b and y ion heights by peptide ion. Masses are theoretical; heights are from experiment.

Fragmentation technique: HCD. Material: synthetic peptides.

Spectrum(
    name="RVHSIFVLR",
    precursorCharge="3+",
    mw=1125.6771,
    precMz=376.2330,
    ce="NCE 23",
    mz_array=np.array([740.420, 734.456, 647.424, 593.352, 534.340, 480.268, 476.790, 420.248, 393.236, 387.271, 370.714, 324.216, 297.180, 288.203, 267.674, 256.177, 240.638, 197.121, 194.139, 175.119]),
    intensity_array=np.array([25, 75, 120, 114, 999, 285, 8, 12, 220, 244, 56, 14, 148, 111, 58, 22, 222, 115, 8, 99]),
    annotation=["b6", "y6", "y5", "b5", "y4", "b4", "b8^2+", "b7^2+", "b3", "y3", "b6^2+", "y5^2+", "b5^2+", "y2", "y4^2+", "b2", "b4^2+", "b3^2+", "y3^2+", "y1"]
)

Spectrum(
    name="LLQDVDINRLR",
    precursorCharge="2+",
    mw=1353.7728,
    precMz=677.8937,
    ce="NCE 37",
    mz_array=np.array([1128.612, 1067.584, 1000.553, 885.526, 786.458, 671.431, 621.352, 564.810, 558.347, 500.780, 470.261, 444.304, 443.267, 393.733, 355.234, 336.219, 288.203, 227.175, 175.119]),
    intensity_array=np.array([88, 102, 108, 105, 114, 296, 348, 269, 54, 77, 90, 18, 999, 92, 73, 922, 134, 198, 518]),
    annotation=["y9", "b9", "y8", "y7", "y6", "y5", "y10^2+", "y9^2+", "y4", "y8^2+", "b4", "y3", "y7^2+", "y6^2+", "b3", "y5^2+", "y2", "b2", "y1"]
)

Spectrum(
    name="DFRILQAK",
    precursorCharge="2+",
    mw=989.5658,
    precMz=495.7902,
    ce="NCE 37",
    mz_array=np.array([875.546, 844.468, 773.430, 728.478, 645.372, 572.377, 532.288, 459.293, 438.277, 422.737, 419.204, 387.219, 364.742, 346.208, 323.190, 266.648, 263.103, 218.150, 147.113]),
    intensity_array=np.array([13, 176, 999, 49, 998, 114, 542, 105, 786, 19, 578, 26, 26, 83, 63, 23, 94, 656, 827]),
    annotation=["y7", "b7", "b6", "y6", "b5", "y5", "b4", "y4", "y7^2+", "b7^2+", "b3", "b6^2+", "y6^2+", "y3", "b5^2+", "b4^2+", "b2", "y2", "y1"]
)

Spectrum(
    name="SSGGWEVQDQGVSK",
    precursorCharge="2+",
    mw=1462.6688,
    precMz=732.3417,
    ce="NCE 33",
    mz_array=np.array([1289.612, 1232.591, 1175.569, 989.490, 860.447, 761.379, 633.320, 604.236, 518.293, 475.194, 390.235, 333.213, 289.114, 234.145, 175.071, 147.113]),
    intensity_array=np.array([109, 85, 105, 860, 999, 708, 539, 203, 364, 217, 378, 109, 177, 579, 121, 194]),
    annotation=["y12", "y11", "y10", "y9", "y8", "y7", "y6", "b6", "y5", "b5", "y4", "y3", "b4", "y2", "b2", "y1"]
)

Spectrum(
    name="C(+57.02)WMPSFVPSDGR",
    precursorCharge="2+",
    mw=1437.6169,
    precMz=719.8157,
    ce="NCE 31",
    mz_array=np.array([1092.514, 961.474, 864.421, 630.321, 531.252, 481.241, 478.158, 347.117, 232.140, 175.119]),
    intensity_array=np.array([190, 999, 45, 39, 183, 35, 139, 562, 138, 122]),
    annotation=["y10", "y9", "y8", "y6", "y5", "y9^2+", "b3", "b2", "y2", "y1"]
)

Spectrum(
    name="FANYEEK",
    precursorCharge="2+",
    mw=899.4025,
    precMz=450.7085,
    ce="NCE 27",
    mz_array=np.array([753.341, 682.304, 625.262, 568.261, 496.219, 405.198, 377.174, 341.656, 333.156, 276.155, 219.113, 147.113]),
    intensity_array=np.array([771, 999, 5, 172, 5, 80, 4, 5, 62, 150, 344, 54]),
    annotation=["y6", "y5", "b5", "y4", "b4", "y3", "y6^2+", "y5^2+", "b3", "y2", "b2", "y1"]
)

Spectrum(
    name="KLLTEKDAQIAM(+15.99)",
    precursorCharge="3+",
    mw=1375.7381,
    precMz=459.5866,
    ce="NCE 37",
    mz_array=np.array([1027.578, 899.520, 828.483, 713.456, 585.361, 514.293, 456.318, 450.263, 414.745, 355.270, 350.174, 242.186, 237.090, 166.053]),
    intensity_array=np.array([48, 77, 32, 41, 110, 40, 54, 62, 34, 136, 10, 71, 308, 999]),
    annotation=["b9", "b8", "b7", "b6", "b5", "b9^2+", "b4", "b8^2+", "b7^2+", "b3", "y3", "b2", "y2", "y1"]
)

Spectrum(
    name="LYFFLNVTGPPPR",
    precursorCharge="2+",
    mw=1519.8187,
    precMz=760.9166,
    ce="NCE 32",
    mz_array=np.array([1407.742, 1244.679, 1097.610, 950.542, 897.487, 837.458, 723.415, 624.346, 571.292, 523.299, 466.277, 424.223, 369.224, 277.155, 272.172, 175.119]),
    intensity_array=np.array([39, 640, 661, 758, 28, 999, 286, 787, 63, 492, 332, 270, 61, 719, 51, 10]),
    annotation=["y12", "y11", "y10", "y9", "b7", "y8", "y7", "y6", "b4", "y5", "y4", "b3", "y3", "b2", "y2", "y1"]
)

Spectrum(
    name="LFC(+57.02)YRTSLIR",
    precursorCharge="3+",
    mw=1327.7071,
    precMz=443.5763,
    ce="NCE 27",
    mz_array=np.array([1041.519, 928.435, 608.319, 589.367, 534.785, 521.263, 488.319, 464.721, 454.769, 421.190, 401.287, 373.238, 370.681, 288.203, 261.160, 201.147, 175.119]),
    intensity_array=np.array([8, 4, 915, 17, 999, 1, 8, 1, 100, 5, 5, 10, 1, 6, 33, 1, 43]),
    annotation=["b8", "b7", "y9^2+", "y5", "y8^2+", "b8^2+", "y4", "b7^2+", "y7^2+", "b3", "y3", "y6^2+", "b5^2+", "y2", "b2", "y3^2+", "y1"]
)

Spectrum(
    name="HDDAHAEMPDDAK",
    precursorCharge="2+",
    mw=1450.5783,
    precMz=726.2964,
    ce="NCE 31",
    mz_array=np.array([1314.527, 1305.480, 1234.443, 1199.500, 1119.416, 1084.473, 1013.436, 1004.389, 907.336, 876.377, 805.340, 776.296, 676.297, 657.767, 653.244, 647.253, 617.725, 600.253, 576.216, 560.212, 545.257, 542.740, 507.221, 502.698, 454.172, 448.204, 439.157, 388.652, 368.120, 333.177, 324.130, 253.093, 218.150, 147.113]),
    intensity_array=np.array([195, 135, 429, 264, 168, 206, 321, 18, 775, 479, 247, 697, 416, 255, 138, 374, 483, 55, 448, 72, 999, 44, 91, 26, 171, 83, 442, 276, 438, 403, 106, 682, 917, 388]),
    annotation=["y12", "b12", "b11", "y11", "b10", "y10", "y9", "b9", "b8", "y8", "y7", "b7", "y6", "y12^2+", "b12^2+", "b6", "b11^2+", "y11^2+", "b5", "b10^2+", "y5", "y10^2+", "y9^2+", "b9^2+", "b8^2+", "y4", "b4", "b7^2+", "b3", "y3", "b6^2+", "b2", "y2", "y1"]
)

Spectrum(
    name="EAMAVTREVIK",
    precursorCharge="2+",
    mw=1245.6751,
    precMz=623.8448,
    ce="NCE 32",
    mz_array=np.array([1117.640, 1100.577, 1046.603, 987.493, 915.562, 888.424, 844.525, 759.382, 745.457, 644.409, 559.324, 523.805, 502.233, 494.250, 488.308, 458.285, 444.716, 422.766, 403.165, 359.265, 332.127, 260.197, 201.087, 147.113]),
    intensity_array=np.array([63, 586, 481, 752, 873, 356, 613, 79, 595, 107, 321, 552, 51, 41, 30, 188, 118, 43, 186, 72, 325, 504, 798, 999]),
    annotation=["y10", "b10", "y9", "b9", "y8", "b8", "y7", "b7", "y6", "y5", "y10^2+", "y9^2+", "b5", "b9^2+", "y4", "y8^2+", "b8^2+", "y7^2+", "b4", "y3", "b3", "y2", "b2", "y1"]
)

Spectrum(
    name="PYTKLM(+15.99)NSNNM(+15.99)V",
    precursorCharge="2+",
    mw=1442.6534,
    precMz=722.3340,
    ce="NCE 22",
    mz_array=np.array([1346.608, 1183.545, 1179.546, 1082.497, 1065.503, 954.402, 951.460, 864.428, 841.318, 750.385, 694.282, 673.808, 663.794, 603.350, 592.276, 590.277, 580.240, 533.255, 493.208, 490.266, 379.165, 362.171, 265.122, 261.123]),
    intensity_array=np.array([28, 179, 139, 64, 140, 70, 65, 137, 108, 267, 219, 108, 999, 172, 31, 180, 127, 11, 95, 144, 192, 145, 287, 230]),
    annotation=["y11", "y10", "b10", "y9", "b9", "y8", "b8", "b7", "y7", "b6", "y6", "y11^2+", "b11^2+", "b5", "y10^2+", "b10^2+", "y5", "b9^2+", "y4", "b4", "y3", "b3", "y2", "b2"]
)

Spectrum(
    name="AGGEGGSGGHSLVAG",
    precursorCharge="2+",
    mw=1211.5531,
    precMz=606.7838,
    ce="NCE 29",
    mz_array=np.array([1141.523, 1084.502, 1066.491, 1027.480, 967.423, 898.438, 854.339, 841.416, 784.395, 767.307, 697.363, 640.341, 583.320, 571.265, 569.268, 542.755, 533.749, 516.205, 514.244, 484.215, 449.723, 429.173, 427.673, 384.157, 372.151, 315.130, 246.145, 186.087, 147.076, 129.066]),
    intensity_array=np.array([40, 69, 653, 56, 894, 911, 199, 306, 157, 99, 169, 38, 48, 14, 240, 43, 726, 56, 23, 884, 22, 60, 253, 47, 94, 556, 262, 500, 999, 239]),
    annotation=["y14", "y13", "b13", "y12", "b12", "y11", "b11", "y10", "y9", "b10", "y8", "y7", "y6", "y14^2+", "b14^2+", "y13^2+", "b13^2+", "b7", "y12^2+", "b12^2+", "y11^2+", "b6", "b11^2+", "b10^2+", "b5", "b4", "y3", "b3", "y2", "b2"]
)